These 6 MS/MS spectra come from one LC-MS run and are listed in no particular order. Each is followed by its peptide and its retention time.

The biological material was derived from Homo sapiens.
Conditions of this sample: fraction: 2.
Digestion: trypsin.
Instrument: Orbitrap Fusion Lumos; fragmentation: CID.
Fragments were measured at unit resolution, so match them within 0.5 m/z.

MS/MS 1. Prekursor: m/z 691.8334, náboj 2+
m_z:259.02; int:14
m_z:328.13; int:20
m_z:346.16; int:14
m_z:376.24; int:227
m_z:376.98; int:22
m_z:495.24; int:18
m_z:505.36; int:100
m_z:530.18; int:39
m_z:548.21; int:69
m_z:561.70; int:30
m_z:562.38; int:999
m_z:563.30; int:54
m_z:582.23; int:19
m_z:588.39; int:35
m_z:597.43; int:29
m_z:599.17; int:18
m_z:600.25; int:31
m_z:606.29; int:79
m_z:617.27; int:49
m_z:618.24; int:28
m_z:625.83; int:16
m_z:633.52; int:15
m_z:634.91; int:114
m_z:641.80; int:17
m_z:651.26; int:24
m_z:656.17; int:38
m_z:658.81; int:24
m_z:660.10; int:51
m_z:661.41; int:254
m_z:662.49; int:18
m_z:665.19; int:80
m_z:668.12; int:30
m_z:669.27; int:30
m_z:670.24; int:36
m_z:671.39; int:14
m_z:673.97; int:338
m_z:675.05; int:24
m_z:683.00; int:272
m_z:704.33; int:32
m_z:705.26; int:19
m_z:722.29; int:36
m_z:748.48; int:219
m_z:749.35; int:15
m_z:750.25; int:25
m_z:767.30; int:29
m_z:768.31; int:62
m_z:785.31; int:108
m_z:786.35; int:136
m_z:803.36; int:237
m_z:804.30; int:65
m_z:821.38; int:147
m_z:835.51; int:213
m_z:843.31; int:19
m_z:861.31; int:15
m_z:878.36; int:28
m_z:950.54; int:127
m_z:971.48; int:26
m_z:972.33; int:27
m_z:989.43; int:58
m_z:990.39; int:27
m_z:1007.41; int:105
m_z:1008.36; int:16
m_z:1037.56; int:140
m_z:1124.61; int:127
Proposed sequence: NGSSSDSSVGEK(tmt)
Estimated probability: 99%
Peak assignments:
m_z:259.02; int:14; annotation:none
m_z:328.13; int:20; annotation:b(4)-H2O+
m_z:346.16; int:14; annotation:b(4)+
m_z:376.24; int:227; annotation:y(1)+
m_z:376.98; int:22; annotation:none
m_z:495.24; int:18; annotation:none
m_z:505.36; int:100; annotation:y(2)+
m_z:530.18; int:39; annotation:b(6)-H2O+
m_z:548.21; int:69; annotation:b(6)+
m_z:561.70; int:30; annotation:none
m_z:562.38; int:999; annotation:y(3)+
m_z:563.30; int:54; annotation:y(3)+ iso1
m_z:582.23; int:19; annotation:none
m_z:588.39; int:35; annotation:none
m_z:597.43; int:29; annotation:none
m_z:599.17; int:18; annotation:none
m_z:600.25; int:31; annotation:none
m_z:606.29; int:79; annotation:y(10)++
m_z:617.27; int:49; annotation:b(7)-H2O+
m_z:618.24; int:28; annotation:none
m_z:625.83; int:16; annotation:none
m_z:633.52; int:15; annotation:none
m_z:634.91; int:114; annotation:y(11)++
m_z:641.80; int:17; annotation:none
m_z:651.26; int:24; annotation:none
m_z:656.17; int:38; annotation:none
m_z:658.81; int:24; annotation:none
m_z:660.10; int:51; annotation:none
m_z:661.41; int:254; annotation:y(4)+
m_z:662.49; int:18; annotation:y(4)+ iso1
m_z:665.19; int:80; annotation:none
m_z:668.12; int:30; annotation:none
m_z:669.27; int:30; annotation:none
m_z:670.24; int:36; annotation:none
m_z:671.39; int:14; annotation:none
m_z:673.97; int:338; annotation:none
m_z:675.05; int:24; annotation:none
m_z:683.00; int:272; annotation:precursor-H2O++
m_z:704.33; int:32; annotation:b(8)-H2O+
m_z:705.26; int:19; annotation:none
m_z:722.29; int:36; annotation:b(8)+
m_z:748.48; int:219; annotation:y(5)+
m_z:749.35; int:15; annotation:y(5)+ iso1
m_z:750.25; int:25; annotation:none
m_z:767.30; int:29; annotation:none
m_z:768.31; int:62; annotation:none
m_z:785.31; int:108; annotation:none
m_z:786.35; int:136; annotation:none
m_z:803.36; int:237; annotation:b(9)-H2O+
m_z:804.30; int:65; annotation:none
m_z:821.38; int:147; annotation:b(9)+
m_z:835.51; int:213; annotation:y(6)+
m_z:843.31; int:19; annotation:none
m_z:861.31; int:15; annotation:b(10)-NH3+
m_z:878.36; int:28; annotation:b(10)+
m_z:950.54; int:127; annotation:y(7)+
m_z:971.48; int:26; annotation:none
m_z:972.33; int:27; annotation:none
m_z:989.43; int:58; annotation:b(11)-H2O+
m_z:990.39; int:27; annotation:none
m_z:1007.41; int:105; annotation:b(11)+
m_z:1008.36; int:16; annotation:b(11)+ iso1
m_z:1037.56; int:140; annotation:y(8)+
m_z:1124.61; int:127; annotation:y(9)+
tR = 12.4 min

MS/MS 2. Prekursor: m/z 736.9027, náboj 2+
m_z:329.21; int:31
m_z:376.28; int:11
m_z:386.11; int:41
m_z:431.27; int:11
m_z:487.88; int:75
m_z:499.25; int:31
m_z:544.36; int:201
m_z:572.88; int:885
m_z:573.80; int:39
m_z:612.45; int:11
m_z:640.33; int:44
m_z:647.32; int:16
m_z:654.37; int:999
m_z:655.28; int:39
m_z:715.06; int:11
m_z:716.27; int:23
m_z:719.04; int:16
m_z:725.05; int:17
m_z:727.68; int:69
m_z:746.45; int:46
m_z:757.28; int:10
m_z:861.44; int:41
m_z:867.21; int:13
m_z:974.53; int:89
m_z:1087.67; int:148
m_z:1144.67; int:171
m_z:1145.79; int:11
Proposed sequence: (tmt)-AAQFVDLLGYF
Estimated probability: 99%
Peak assignments:
m_z:329.21; int:31; annotation:y(2)+
m_z:376.28; int:11; annotation:none
m_z:386.11; int:41; annotation:y(3)+
m_z:431.27; int:11; annotation:none
m_z:487.88; int:75; annotation:none
m_z:499.25; int:31; annotation:y(4)+
m_z:544.36; int:201; annotation:none
m_z:572.88; int:885; annotation:none
m_z:573.80; int:39; annotation:none
m_z:612.45; int:11; annotation:none
m_z:640.33; int:44; annotation:none
m_z:647.32; int:16; annotation:none
m_z:654.37; int:999; annotation:none
m_z:655.28; int:39; annotation:none
m_z:715.06; int:11; annotation:none
m_z:716.27; int:23; annotation:none
m_z:719.04; int:16; annotation:none
m_z:725.05; int:17; annotation:none
m_z:727.68; int:69; annotation:none
m_z:746.45; int:46; annotation:b(5)+
m_z:757.28; int:10; annotation:none
m_z:861.44; int:41; annotation:b(6)+
m_z:867.21; int:13; annotation:none
m_z:974.53; int:89; annotation:b(7)+
m_z:1087.67; int:148; annotation:b(8)+
m_z:1144.67; int:171; annotation:b(9)+
m_z:1145.79; int:11; annotation:b(9)+ iso1
tR = 161.4 min

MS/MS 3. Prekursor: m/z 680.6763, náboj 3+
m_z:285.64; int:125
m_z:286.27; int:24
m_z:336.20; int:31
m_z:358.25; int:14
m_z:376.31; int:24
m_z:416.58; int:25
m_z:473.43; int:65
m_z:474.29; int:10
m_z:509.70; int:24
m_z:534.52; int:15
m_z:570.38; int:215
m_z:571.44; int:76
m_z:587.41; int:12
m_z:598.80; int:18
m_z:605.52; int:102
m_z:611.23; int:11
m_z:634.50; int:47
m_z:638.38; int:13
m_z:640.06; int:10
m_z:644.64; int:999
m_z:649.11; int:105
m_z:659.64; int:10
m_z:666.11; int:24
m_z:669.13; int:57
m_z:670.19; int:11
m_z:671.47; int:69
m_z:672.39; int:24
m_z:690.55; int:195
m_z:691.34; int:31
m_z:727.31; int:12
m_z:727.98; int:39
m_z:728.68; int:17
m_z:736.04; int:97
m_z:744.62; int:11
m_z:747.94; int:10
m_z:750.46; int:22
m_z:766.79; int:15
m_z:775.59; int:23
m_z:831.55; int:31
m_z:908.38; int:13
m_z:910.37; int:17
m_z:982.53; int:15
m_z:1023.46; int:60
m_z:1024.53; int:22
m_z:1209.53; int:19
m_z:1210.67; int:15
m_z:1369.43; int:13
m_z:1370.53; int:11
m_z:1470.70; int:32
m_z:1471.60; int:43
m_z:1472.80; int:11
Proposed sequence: (tmt)-TSVEDFDWC(cam)TPPK(tmt)
Estimated probability: 99%
Peak assignments:
m_z:285.64; int:125; annotation:y(3)++
m_z:286.27; int:24; annotation:none
m_z:336.20; int:31; annotation:y(4)++
m_z:358.25; int:14; annotation:none
m_z:376.31; int:24; annotation:y(1)+
m_z:416.58; int:25; annotation:none
m_z:473.43; int:65; annotation:y(2)+
m_z:474.29; int:10; annotation:y(2)+ iso1
m_z:509.70; int:24; annotation:none
m_z:534.52; int:15; annotation:none
m_z:570.38; int:215; annotation:y(3)+
m_z:571.44; int:76; annotation:y(3)+ iso1
m_z:587.41; int:12; annotation:none
m_z:598.80; int:18; annotation:none
m_z:605.52; int:102; annotation:b(8)++
m_z:611.23; int:11; annotation:none
m_z:634.50; int:47; annotation:none
m_z:638.38; int:13; annotation:none
m_z:640.06; int:10; annotation:none
m_z:644.64; int:999; annotation:none
m_z:649.11; int:105; annotation:none
m_z:659.64; int:10; annotation:none
m_z:666.11; int:24; annotation:none
m_z:669.13; int:57; annotation:none
m_z:670.19; int:11; annotation:none
m_z:671.47; int:69; annotation:y(4)+
m_z:672.39; int:24; annotation:y(4)+ iso1
m_z:690.55; int:195; annotation:none
m_z:691.34; int:31; annotation:none
m_z:727.31; int:12; annotation:none
m_z:727.98; int:39; annotation:none
m_z:728.68; int:17; annotation:none
m_z:736.04; int:97; annotation:b(10)++
m_z:744.62; int:11; annotation:none
m_z:747.94; int:10; annotation:none
m_z:750.46; int:22; annotation:none
m_z:766.79; int:15; annotation:none
m_z:775.59; int:23; annotation:b(11)-H2O++
m_z:831.55; int:31; annotation:y(5)+
m_z:908.38; int:13; annotation:none
m_z:910.37; int:17; annotation:none
m_z:982.53; int:15; annotation:none
m_z:1023.46; int:60; annotation:b(7)+
m_z:1024.53; int:22; annotation:b(7)+ iso1
m_z:1209.53; int:19; annotation:none
m_z:1210.67; int:15; annotation:none
m_z:1369.43; int:13; annotation:none
m_z:1370.53; int:11; annotation:none
m_z:1470.70; int:32; annotation:b(10)+
m_z:1471.60; int:43; annotation:none
m_z:1472.80; int:11; annotation:none
tR = 94.5 min

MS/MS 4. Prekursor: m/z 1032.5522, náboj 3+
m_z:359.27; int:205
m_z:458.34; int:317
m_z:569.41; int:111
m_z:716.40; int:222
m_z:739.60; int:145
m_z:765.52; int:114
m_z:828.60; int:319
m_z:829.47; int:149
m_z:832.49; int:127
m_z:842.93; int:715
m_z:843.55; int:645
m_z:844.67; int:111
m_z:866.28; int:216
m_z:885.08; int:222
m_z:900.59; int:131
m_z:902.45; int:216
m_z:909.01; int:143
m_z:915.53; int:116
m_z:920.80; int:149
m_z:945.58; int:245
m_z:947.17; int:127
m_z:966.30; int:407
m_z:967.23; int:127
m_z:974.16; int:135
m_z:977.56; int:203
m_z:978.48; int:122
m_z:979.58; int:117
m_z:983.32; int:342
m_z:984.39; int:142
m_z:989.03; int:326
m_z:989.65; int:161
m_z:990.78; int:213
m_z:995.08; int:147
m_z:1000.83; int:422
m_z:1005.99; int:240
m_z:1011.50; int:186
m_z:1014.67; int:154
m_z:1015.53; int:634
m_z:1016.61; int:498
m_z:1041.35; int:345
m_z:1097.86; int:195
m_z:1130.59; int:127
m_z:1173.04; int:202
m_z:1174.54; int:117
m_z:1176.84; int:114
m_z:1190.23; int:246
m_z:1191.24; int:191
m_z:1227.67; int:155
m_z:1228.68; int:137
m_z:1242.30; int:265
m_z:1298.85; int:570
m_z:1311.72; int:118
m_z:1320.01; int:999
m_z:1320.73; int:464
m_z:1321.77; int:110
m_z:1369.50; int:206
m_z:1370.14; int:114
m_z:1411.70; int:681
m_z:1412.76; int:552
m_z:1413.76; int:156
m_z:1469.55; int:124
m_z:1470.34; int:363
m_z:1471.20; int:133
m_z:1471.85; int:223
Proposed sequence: (tmt)-EVPYFNYNAK(tmt)PALDIWPYPSPR
Estimated probability: 99%
Peak assignments:
m_z:359.27; int:205; annotation:y(3)+ or b(1)+
m_z:458.34; int:317; annotation:b(2)+
m_z:569.41; int:111; annotation:none
m_z:716.40; int:222; annotation:y(6)+
m_z:739.60; int:145; annotation:none
m_z:765.52; int:114; annotation:none
m_z:828.60; int:319; annotation:none
m_z:829.47; int:149; annotation:none
m_z:832.49; int:127; annotation:none
m_z:842.93; int:715; annotation:b(10)++
m_z:843.55; int:645; annotation:none
m_z:844.67; int:111; annotation:none
m_z:866.28; int:216; annotation:none
m_z:885.08; int:222; annotation:y(13)++
m_z:900.59; int:131; annotation:none
m_z:902.45; int:216; annotation:y(7)+
m_z:909.01; int:143; annotation:none
m_z:915.53; int:116; annotation:none
m_z:920.80; int:149; annotation:y(14)++
m_z:945.58; int:245; annotation:none
m_z:947.17; int:127; annotation:none
m_z:966.30; int:407; annotation:none
m_z:967.23; int:127; annotation:none
m_z:974.16; int:135; annotation:none
m_z:977.56; int:203; annotation:y(15)++
m_z:978.48; int:122; annotation:none
m_z:979.58; int:117; annotation:none
m_z:983.32; int:342; annotation:b(13)++
m_z:984.39; int:142; annotation:none
m_z:989.03; int:326; annotation:none
m_z:989.65; int:161; annotation:none
m_z:990.78; int:213; annotation:none
m_z:995.08; int:147; annotation:none
m_z:1000.83; int:422; annotation:none
m_z:1005.99; int:240; annotation:none
m_z:1011.50; int:186; annotation:none
m_z:1014.67; int:154; annotation:none
m_z:1015.53; int:634; annotation:y(8)+
m_z:1016.61; int:498; annotation:y(8)+ iso1
m_z:1041.35; int:345; annotation:b(14)++
m_z:1097.86; int:195; annotation:b(15)++
m_z:1130.59; int:127; annotation:y(9)+
m_z:1173.04; int:202; annotation:none
m_z:1174.54; int:117; annotation:none
m_z:1176.84; int:114; annotation:none
m_z:1190.23; int:246; annotation:none
m_z:1191.24; int:191; annotation:none
m_z:1227.67; int:155; annotation:none
m_z:1228.68; int:137; annotation:none
m_z:1242.30; int:265; annotation:none
m_z:1298.85; int:570; annotation:none
m_z:1311.72; int:118; annotation:none
m_z:1320.01; int:999; annotation:y(20)++
m_z:1320.73; int:464; annotation:b(18)++
m_z:1321.77; int:110; annotation:none
m_z:1369.50; int:206; annotation:y(21)++ or b(19)++
m_z:1370.14; int:114; annotation:none
m_z:1411.70; int:681; annotation:y(12)+
m_z:1412.76; int:552; annotation:none
m_z:1413.76; int:156; annotation:none
m_z:1469.55; int:124; annotation:none
m_z:1470.34; int:363; annotation:none
m_z:1471.20; int:133; annotation:none
m_z:1471.85; int:223; annotation:none
tR = 134.0 min

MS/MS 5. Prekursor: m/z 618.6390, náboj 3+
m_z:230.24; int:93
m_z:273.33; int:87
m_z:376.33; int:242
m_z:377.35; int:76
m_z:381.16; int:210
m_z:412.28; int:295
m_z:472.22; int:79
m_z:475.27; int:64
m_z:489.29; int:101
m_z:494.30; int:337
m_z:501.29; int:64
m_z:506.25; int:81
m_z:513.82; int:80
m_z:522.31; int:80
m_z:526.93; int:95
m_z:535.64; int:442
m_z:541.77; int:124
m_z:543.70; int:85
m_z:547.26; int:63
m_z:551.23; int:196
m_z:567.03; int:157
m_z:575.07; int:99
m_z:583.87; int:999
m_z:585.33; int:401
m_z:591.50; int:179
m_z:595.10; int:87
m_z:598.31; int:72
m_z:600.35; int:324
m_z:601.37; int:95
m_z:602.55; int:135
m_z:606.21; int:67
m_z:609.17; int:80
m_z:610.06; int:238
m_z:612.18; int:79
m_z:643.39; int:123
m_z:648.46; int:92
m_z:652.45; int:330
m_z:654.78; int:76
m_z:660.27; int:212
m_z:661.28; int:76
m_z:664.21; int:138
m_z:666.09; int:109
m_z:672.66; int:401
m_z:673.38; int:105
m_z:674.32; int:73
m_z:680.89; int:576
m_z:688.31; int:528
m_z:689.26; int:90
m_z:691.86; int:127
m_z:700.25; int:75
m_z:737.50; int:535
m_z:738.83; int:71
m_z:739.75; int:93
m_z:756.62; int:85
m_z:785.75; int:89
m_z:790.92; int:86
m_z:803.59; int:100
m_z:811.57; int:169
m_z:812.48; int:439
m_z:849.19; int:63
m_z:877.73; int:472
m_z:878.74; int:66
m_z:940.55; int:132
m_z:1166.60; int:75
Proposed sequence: (tmt)-C(triox)LGHPEEFYNLVR
Estimated probability: 90%
Peak assignments:
m_z:230.24; int:93; annotation:none
m_z:273.33; int:87; annotation:none
m_z:376.33; int:242; annotation:none
m_z:377.35; int:76; annotation:none
m_z:381.16; int:210; annotation:b(1)+
m_z:412.28; int:295; annotation:none
m_z:472.22; int:79; annotation:none
m_z:475.27; int:64; annotation:none
m_z:489.29; int:101; annotation:none
m_z:494.30; int:337; annotation:b(2)+
m_z:501.29; int:64; annotation:y(4)+
m_z:506.25; int:81; annotation:none
m_z:513.82; int:80; annotation:none
m_z:522.31; int:80; annotation:b(7)++
m_z:526.93; int:95; annotation:none
m_z:535.64; int:442; annotation:y(8)++
m_z:541.77; int:124; annotation:none
m_z:543.70; int:85; annotation:none
m_z:547.26; int:63; annotation:none
m_z:551.23; int:196; annotation:b(3)+
m_z:567.03; int:157; annotation:none
m_z:575.07; int:99; annotation:none
m_z:583.87; int:999; annotation:y(9)++
m_z:585.33; int:401; annotation:none
m_z:591.50; int:179; annotation:none
m_z:595.10; int:87; annotation:none
m_z:598.31; int:72; annotation:none
m_z:600.35; int:324; annotation:none
m_z:601.37; int:95; annotation:none
m_z:602.55; int:135; annotation:none
m_z:606.21; int:67; annotation:none
m_z:609.17; int:80; annotation:none
m_z:610.06; int:238; annotation:none
m_z:612.18; int:79; annotation:none
m_z:643.39; int:123; annotation:y(10)-H2O++
m_z:648.46; int:92; annotation:none
m_z:652.45; int:330; annotation:y(10)++
m_z:654.78; int:76; annotation:none
m_z:660.27; int:212; annotation:none
m_z:661.28; int:76; annotation:none
m_z:664.21; int:138; annotation:y(5)+
m_z:666.09; int:109; annotation:none
m_z:672.66; int:401; annotation:none
m_z:673.38; int:105; annotation:none
m_z:674.32; int:73; annotation:none
m_z:680.89; int:576; annotation:y(11)++
m_z:688.31; int:528; annotation:b(4)+
m_z:689.26; int:90; annotation:b(4)+ iso1
m_z:691.86; int:127; annotation:none
m_z:700.25; int:75; annotation:none
m_z:737.50; int:535; annotation:y(12)++
m_z:738.83; int:71; annotation:none
m_z:739.75; int:93; annotation:none
m_z:756.62; int:85; annotation:none
m_z:785.75; int:89; annotation:none
m_z:790.92; int:86; annotation:b(11)++
m_z:803.59; int:100; annotation:none
m_z:811.57; int:169; annotation:y(6)+
m_z:812.48; int:439; annotation:none
m_z:849.19; int:63; annotation:none
m_z:877.73; int:472; annotation:none
m_z:878.74; int:66; annotation:none
m_z:940.55; int:132; annotation:y(7)+
m_z:1166.60; int:75; annotation:y(9)+
tR = 100.1 min

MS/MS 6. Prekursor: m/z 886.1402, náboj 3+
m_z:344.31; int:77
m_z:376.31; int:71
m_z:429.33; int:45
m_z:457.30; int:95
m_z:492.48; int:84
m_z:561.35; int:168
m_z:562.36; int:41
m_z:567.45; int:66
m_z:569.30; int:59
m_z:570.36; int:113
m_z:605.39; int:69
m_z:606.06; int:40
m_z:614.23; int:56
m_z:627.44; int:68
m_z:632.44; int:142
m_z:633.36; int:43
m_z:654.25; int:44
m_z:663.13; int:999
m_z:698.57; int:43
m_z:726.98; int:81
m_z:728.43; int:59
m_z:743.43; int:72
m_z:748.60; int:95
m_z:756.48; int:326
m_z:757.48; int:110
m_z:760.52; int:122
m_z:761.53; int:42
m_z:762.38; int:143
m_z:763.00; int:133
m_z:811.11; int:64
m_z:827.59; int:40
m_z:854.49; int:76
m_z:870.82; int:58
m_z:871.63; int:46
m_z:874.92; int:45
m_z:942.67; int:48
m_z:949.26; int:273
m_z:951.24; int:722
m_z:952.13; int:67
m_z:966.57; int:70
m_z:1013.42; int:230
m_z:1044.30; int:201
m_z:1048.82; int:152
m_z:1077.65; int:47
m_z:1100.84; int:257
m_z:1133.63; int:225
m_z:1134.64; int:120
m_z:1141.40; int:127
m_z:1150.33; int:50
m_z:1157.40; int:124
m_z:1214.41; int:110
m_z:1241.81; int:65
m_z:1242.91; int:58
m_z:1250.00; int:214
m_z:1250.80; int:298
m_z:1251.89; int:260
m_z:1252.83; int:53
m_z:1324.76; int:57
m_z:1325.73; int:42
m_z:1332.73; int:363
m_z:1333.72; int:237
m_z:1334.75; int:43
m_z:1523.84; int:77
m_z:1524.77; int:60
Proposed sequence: (tmt)-NILGEARPEDAGAPFEQAGQK(tmt)
Estimated probability: 99%
Peak assignments:
m_z:344.31; int:77; annotation:b(1)+
m_z:376.31; int:71; annotation:y(1)+
m_z:429.33; int:45; annotation:a(2)+
m_z:457.30; int:95; annotation:b(2)+
m_z:492.48; int:84; annotation:b(7)++
m_z:561.35; int:168; annotation:y(3)+
m_z:562.36; int:41; annotation:y(3)+ iso1
m_z:567.45; int:66; annotation:y(8)++
m_z:569.30; int:59; annotation:none
m_z:570.36; int:113; annotation:b(3)+
m_z:605.39; int:69; annotation:b(9)++
m_z:606.06; int:40; annotation:none
m_z:614.23; int:56; annotation:none
m_z:627.44; int:68; annotation:b(4)+
m_z:632.44; int:142; annotation:y(4)+
m_z:633.36; int:43; annotation:y(4)+ iso1
m_z:654.25; int:44; annotation:none
m_z:663.13; int:999; annotation:b(10)++
m_z:698.57; int:43; annotation:b(11)++
m_z:726.98; int:81; annotation:b(12)++
m_z:728.43; int:59; annotation:none
m_z:743.43; int:72; annotation:y(5)-NH3+
m_z:748.60; int:95; annotation:none
m_z:756.48; int:326; annotation:b(5)+
m_z:757.48; int:110; annotation:b(5)+ iso1
m_z:760.52; int:122; annotation:y(5)+
m_z:761.53; int:42; annotation:y(5)+ iso1
m_z:762.38; int:143; annotation:b(13)++
m_z:763.00; int:133; annotation:none
m_z:811.11; int:64; annotation:b(14)++
m_z:827.59; int:40; annotation:b(6)+
m_z:854.49; int:76; annotation:none
m_z:870.82; int:58; annotation:none
m_z:871.63; int:46; annotation:none
m_z:874.92; int:45; annotation:none
m_z:942.67; int:48; annotation:none
m_z:949.26; int:273; annotation:b(16)++
m_z:951.24; int:722; annotation:y(16)++
m_z:952.13; int:67; annotation:none
m_z:966.57; int:70; annotation:b(7)-NH3+
m_z:1013.42; int:230; annotation:b(17)++
m_z:1044.30; int:201; annotation:y(18)++
m_z:1048.82; int:152; annotation:b(18)++
m_z:1077.65; int:47; annotation:none
m_z:1100.84; int:257; annotation:y(19)++
m_z:1133.63; int:225; annotation:y(8)+
m_z:1134.64; int:120; annotation:y(8)+ iso1
m_z:1141.40; int:127; annotation:b(20)++
m_z:1150.33; int:50; annotation:none
m_z:1157.40; int:124; annotation:y(20)++
m_z:1214.41; int:110; annotation:none
m_z:1241.81; int:65; annotation:none
m_z:1242.91; int:58; annotation:none
m_z:1250.00; int:214; annotation:none
m_z:1250.80; int:298; annotation:none
m_z:1251.89; int:260; annotation:none
m_z:1252.83; int:53; annotation:none
m_z:1324.76; int:57; annotation:b(10)+
m_z:1325.73; int:42; annotation:b(10)+ iso1
m_z:1332.73; int:363; annotation:y(11)+
m_z:1333.72; int:237; annotation:y(11)+ iso1
m_z:1334.75; int:43; annotation:none
m_z:1523.84; int:77; annotation:b(13)+
m_z:1524.77; int:60; annotation:b(13)+ iso1
tR = 81.8 min